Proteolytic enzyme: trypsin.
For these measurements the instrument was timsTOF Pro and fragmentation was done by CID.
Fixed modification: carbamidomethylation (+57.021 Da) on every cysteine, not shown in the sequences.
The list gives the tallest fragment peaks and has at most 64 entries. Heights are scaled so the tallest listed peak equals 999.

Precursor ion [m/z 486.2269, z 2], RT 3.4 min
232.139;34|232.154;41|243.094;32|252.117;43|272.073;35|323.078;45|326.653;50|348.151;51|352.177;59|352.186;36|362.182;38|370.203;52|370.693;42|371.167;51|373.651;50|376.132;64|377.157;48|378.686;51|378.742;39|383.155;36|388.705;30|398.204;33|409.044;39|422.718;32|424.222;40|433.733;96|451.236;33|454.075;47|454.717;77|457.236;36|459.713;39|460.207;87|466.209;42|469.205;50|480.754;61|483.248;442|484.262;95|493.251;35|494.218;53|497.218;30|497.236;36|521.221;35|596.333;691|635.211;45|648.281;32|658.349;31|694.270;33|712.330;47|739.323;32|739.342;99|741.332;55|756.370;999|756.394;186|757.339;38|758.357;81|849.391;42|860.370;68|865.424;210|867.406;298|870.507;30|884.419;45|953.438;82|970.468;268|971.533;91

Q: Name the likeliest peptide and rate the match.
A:
* SQCINHGR, high

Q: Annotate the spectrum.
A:
* 756.37 = y6
* 596.33 = y5
* 483.25 = y4
* 867.41 = y7-17
* 739.34 = y6-17
* 376.13 = b3
* 352.18 = y3-17
* 378.69 = y6^2
* 884.42 = y7
* 232.14 = y2

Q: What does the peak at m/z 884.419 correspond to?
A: It is y7 at m/z 884.419: the last 7 residues (QCINHGR), charge 1+.